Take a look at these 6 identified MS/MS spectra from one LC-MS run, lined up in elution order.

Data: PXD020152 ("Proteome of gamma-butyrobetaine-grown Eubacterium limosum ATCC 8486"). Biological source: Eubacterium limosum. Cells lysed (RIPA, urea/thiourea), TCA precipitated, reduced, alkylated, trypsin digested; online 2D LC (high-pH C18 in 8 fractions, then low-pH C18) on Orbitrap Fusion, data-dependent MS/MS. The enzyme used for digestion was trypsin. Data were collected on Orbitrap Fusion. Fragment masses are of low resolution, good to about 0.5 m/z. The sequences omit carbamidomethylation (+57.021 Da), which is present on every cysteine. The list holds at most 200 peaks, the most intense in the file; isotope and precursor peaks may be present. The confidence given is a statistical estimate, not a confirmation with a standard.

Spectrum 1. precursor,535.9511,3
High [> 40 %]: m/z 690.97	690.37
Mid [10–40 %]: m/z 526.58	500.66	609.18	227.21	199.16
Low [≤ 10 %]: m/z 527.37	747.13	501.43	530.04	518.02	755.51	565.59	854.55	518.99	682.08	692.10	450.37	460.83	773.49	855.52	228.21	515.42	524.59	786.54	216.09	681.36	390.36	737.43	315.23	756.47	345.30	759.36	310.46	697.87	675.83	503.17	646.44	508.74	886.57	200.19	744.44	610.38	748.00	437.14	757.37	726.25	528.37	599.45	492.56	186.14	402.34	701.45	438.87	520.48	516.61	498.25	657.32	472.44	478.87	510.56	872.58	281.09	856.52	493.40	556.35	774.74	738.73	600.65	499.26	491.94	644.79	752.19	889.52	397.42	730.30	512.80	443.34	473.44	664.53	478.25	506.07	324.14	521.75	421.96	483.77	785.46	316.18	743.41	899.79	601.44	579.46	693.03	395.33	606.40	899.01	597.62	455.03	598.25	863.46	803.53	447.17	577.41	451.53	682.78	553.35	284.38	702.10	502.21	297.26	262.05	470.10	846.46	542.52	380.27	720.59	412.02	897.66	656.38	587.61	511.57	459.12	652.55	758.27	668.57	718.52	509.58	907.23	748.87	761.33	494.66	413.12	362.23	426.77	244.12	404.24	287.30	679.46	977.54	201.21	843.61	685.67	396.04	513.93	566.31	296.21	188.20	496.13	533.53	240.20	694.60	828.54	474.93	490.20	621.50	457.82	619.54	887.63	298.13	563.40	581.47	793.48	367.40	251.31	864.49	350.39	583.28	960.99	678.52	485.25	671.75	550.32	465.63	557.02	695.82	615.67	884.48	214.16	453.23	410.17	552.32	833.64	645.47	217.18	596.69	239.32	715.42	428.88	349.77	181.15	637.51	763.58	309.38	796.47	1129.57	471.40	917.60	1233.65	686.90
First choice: LLYSEQPEEIKEK (0.90)
Formula: C72H116N16O25
Precursor error: +1.1 ppm
Intensity explained: 37%
Peaks accounted for: 199.16 (a2); 227.21 (b2); 500.66 (y8++); 530.04 (precursor-H2O+++); 565.59 (y9++); 609.18 (y10++); 690.37 (y11++); 747.13 (y12++); 854.55 (y7-H2O)

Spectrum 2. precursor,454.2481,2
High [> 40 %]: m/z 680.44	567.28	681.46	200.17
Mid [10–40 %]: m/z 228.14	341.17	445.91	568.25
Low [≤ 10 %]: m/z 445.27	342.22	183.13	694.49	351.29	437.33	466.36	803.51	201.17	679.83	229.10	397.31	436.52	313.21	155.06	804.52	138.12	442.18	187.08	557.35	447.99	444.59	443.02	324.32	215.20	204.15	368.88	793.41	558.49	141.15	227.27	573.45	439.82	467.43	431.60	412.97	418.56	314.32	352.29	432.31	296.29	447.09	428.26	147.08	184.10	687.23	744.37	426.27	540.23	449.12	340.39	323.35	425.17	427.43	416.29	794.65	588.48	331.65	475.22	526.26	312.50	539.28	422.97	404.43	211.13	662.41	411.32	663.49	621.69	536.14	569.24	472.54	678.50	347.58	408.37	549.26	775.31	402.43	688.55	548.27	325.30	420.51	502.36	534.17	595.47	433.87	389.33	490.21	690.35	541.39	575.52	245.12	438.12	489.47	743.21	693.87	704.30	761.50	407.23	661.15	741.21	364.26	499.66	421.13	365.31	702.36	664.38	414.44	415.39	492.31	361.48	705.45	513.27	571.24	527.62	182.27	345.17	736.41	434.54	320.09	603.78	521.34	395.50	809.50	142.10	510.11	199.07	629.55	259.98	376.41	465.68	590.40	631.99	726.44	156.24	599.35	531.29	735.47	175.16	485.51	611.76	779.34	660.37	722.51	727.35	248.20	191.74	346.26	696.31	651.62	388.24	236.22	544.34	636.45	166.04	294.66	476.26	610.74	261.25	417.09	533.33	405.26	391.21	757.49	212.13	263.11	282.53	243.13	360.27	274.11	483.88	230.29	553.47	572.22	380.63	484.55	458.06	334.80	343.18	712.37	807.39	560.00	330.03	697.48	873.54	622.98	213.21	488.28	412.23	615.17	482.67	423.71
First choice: NLITDFGK (0.99)
Formula: C41H66N10O13
Precursor error: +0.6 ppm
Intensity explained: 75%
Peaks accounted for: 200.17 (a2); 228.14 (b2); 313.21 (a3); 341.17 (b3); 351.29 (y3); 352.29 (y3 M+1); 397.31 (y7++); 445.27 (precursor-H2O++); 466.36 (y4); 467.43 (y4 M+1); 567.28 (y5); 568.25 (y5 M+1); 680.44 (y6); 681.46 (y6 M+1)

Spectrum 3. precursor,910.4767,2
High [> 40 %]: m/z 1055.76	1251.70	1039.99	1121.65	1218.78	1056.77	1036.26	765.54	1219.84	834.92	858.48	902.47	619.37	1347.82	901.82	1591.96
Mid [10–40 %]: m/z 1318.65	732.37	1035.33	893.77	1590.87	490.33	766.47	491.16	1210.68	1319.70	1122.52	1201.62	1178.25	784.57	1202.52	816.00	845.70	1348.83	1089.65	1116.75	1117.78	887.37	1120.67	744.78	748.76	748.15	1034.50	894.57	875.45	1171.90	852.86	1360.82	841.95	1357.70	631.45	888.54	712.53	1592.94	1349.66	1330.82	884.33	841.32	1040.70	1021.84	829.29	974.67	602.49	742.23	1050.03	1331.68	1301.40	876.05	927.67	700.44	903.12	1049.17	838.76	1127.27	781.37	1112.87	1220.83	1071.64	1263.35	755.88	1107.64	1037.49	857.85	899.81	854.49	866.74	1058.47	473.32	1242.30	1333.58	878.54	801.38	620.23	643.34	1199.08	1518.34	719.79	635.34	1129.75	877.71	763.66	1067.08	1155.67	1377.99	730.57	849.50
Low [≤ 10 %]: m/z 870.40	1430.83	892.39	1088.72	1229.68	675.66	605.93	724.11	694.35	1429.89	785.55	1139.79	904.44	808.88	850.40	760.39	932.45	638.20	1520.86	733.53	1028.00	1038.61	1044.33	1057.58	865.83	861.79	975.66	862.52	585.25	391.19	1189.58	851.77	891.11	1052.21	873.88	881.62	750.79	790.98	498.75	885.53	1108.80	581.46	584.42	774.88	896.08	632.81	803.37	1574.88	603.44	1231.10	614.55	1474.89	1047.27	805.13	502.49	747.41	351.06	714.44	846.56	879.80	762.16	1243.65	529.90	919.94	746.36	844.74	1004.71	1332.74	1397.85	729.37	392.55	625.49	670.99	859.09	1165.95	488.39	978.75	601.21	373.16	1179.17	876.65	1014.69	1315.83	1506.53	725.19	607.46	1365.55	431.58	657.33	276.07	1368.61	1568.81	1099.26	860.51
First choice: TKNEEYPLLIEVSER (0.99)
Formula: C80H130N20O28
Precursor error: +1.4 ppm
Intensity explained: 27%
Peaks accounted for: 391.19 (y3); 473.32 (b4); 490.33 (y4); 584.42 (b5-H2O); 585.25 (b5-NH3); 619.37 (y5); 620.23 (y5 M+1); 714.44 (y6-H2O); 732.37 (y6); 733.53 (y6 M+1); 747.41 (b6-H2O); 765.54 (b6); 766.47 (b6 M+1); 845.70 (y7); 846.56 (y7 M+1); 862.52 (b7); 901.82 (precursor-H2O++); 1055.76 (y9); 1056.77 (y9 M+1); 1071.64 (b9-NH3); 1088.72 (b9); 1218.78 (y10); 1219.84 (y10 M+1); 1330.82 (b11); 1331.68 (b11 M+1); 1347.82 (y11); 1348.83 (y11 M+1); 1429.89 (b12); 1430.83 (b12 M+1); 1590.87 (y13); 1591.96 (y13 M+1)

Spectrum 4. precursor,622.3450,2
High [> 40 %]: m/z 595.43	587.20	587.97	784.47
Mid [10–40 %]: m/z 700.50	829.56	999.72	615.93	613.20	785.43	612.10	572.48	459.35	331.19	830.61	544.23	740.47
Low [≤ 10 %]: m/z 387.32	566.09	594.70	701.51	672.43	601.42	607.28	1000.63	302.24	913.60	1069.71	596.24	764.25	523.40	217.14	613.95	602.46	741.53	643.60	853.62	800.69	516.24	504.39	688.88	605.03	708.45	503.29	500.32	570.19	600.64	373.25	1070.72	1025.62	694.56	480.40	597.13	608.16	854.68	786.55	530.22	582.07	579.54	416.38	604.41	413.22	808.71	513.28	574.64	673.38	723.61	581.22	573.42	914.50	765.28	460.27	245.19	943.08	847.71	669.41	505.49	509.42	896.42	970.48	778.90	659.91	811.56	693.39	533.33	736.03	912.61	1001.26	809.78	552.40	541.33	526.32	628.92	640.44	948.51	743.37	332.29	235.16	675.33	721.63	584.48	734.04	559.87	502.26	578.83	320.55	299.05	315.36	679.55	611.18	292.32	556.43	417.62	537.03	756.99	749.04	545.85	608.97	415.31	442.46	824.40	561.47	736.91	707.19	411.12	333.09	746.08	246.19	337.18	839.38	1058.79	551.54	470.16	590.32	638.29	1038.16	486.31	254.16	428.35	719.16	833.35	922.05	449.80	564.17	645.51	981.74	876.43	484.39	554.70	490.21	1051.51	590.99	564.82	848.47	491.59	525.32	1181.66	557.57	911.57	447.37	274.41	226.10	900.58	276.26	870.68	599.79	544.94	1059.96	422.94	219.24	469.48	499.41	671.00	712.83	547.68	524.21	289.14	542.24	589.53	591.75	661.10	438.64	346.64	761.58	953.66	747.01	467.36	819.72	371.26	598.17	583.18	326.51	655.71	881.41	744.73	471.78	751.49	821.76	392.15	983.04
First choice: LMGLEGAIQGVR (0.99)
Formula: C53H94N16O16S
Precursor error: +0.0 ppm
Intensity explained: 26%
Peaks accounted for: 217.14 (a2); 245.19 (b2); 302.24 (b3); 331.19 (y3); 387.32 (a4); 459.35 (y4); 460.27 (y4 M+1); 526.32 (b5-H2O); 544.23 (b5); 566.09 (y11++); 572.48 (y5); 601.42 (b6); 613.20 (precursor-H2O++); 672.43 (b7); 673.38 (b7 M+1); 700.50 (y7); 701.51 (y7 M+1); 811.56 (y8-H2O); 829.56 (y8); 830.61 (y8 M+1); 913.60 (b9); 914.50 (b9 M+1); 999.72 (y10); 1000.63 (y10 M+1); 1069.71 (b11); 1070.72 (b11 M+1)

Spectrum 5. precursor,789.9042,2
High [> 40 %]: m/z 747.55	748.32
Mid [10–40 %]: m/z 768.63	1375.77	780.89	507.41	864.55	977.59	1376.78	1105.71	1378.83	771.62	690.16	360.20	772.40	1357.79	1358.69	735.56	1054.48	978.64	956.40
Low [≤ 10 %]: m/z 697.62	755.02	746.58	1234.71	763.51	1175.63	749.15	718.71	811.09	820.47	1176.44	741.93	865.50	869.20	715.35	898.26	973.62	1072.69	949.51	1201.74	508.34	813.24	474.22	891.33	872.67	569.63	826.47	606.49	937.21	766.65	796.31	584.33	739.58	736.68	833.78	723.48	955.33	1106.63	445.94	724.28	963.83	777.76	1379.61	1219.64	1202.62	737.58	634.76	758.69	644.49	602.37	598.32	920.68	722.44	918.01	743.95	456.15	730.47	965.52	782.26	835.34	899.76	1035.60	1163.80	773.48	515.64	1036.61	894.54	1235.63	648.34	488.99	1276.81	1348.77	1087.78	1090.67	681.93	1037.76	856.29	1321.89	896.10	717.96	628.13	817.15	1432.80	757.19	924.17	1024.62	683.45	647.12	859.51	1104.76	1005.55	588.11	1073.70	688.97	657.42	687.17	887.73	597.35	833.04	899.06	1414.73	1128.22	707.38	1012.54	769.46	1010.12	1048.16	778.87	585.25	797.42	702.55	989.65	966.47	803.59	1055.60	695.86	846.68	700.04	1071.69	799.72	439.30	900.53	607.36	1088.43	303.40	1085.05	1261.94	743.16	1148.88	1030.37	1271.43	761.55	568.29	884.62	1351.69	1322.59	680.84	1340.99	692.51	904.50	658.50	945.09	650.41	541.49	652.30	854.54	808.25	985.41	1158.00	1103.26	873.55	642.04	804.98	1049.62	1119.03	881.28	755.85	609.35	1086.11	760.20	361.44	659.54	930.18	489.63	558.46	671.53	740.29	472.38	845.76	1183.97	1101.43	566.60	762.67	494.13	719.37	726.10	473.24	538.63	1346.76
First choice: SIGSEQLEEVFGVGK (0.99)
Formula: C69H111N17O25
Precursor error: +0.1 ppm
Intensity explained: 32%
Peaks accounted for: 360.20 (y4); 474.22 (b5); 507.41 (y5); 508.34 (y5 M+1); 584.33 (b6-H2O); 602.37 (b6); 606.49 (y6); 607.36 (y6 M+1); 690.16 (y13++); 735.56 (y7); 736.68 (y7 M+1); 746.58 (y14++); 780.89 (precursor-H2O++); 826.47 (b8-H2O); 864.55 (y8); 865.50 (y8 M+1); 973.62 (b9); 977.59 (y9); 978.64 (y9 M+1); 1072.69 (b10); 1073.70 (b10 M+1); 1105.71 (y10); 1106.63 (y10 M+1); 1219.64 (b11); 1234.71 (y11); 1235.63 (y11 M+1); 1357.79 (b13-H2O); 1358.69 (b13-H2O M+1); 1375.77 (b13); 1376.78 (b13 M+1); 1378.83 (y13); 1414.73 (b14-H2O); 1432.80 (b14)

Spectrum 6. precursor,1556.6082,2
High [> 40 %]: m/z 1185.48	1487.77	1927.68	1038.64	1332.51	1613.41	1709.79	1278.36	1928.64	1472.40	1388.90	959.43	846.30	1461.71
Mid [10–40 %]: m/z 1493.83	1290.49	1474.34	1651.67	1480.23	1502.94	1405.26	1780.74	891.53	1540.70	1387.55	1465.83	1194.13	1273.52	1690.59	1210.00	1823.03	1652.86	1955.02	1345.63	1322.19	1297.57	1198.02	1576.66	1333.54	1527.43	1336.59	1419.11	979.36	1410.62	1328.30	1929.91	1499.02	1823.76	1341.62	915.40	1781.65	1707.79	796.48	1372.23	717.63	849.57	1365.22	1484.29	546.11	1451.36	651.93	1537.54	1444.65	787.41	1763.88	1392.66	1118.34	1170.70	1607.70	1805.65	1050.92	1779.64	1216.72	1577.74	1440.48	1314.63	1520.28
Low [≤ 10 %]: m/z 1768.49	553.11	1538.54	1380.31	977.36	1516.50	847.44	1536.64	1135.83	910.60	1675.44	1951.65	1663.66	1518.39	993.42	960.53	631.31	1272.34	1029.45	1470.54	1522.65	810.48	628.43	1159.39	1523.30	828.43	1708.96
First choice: DQAEMAAELSDEDMDEFFELNEFEEE (0.99)
Formula: C131H186N28O56S2
Precursor error: +0.3 ppm
Intensity explained: 34%
Protein's organism: Eubacterium limosum
Peaks accounted for: 553.11 (y4); 828.43 (b8-H2O); 846.30 (b8); 847.44 (b8 M+1); 959.43 (b9); 960.53 (b9 M+1); 1029.45 (b10-NH3); 1185.48 (y9); 1273.52 (b12-NH3); 1290.49 (b12); 1332.51 (y10); 1333.54 (y10 M+1); 1387.55 (b13-H2O); 1461.71 (y11); 1536.64 (b14); 1576.66 (y12); 1577.74 (y12 M+1); 1651.67 (b15); 1652.86 (b15 M+1); 1690.59 (y13-NH3); 1707.79 (y13); 1708.96 (y13 M+1); 1780.74 (b16); 1781.65 (b16 M+1); 1805.65 (y14-NH3); 1927.68 (b17); 1928.64 (b17 M+1); 1951.65 (y15)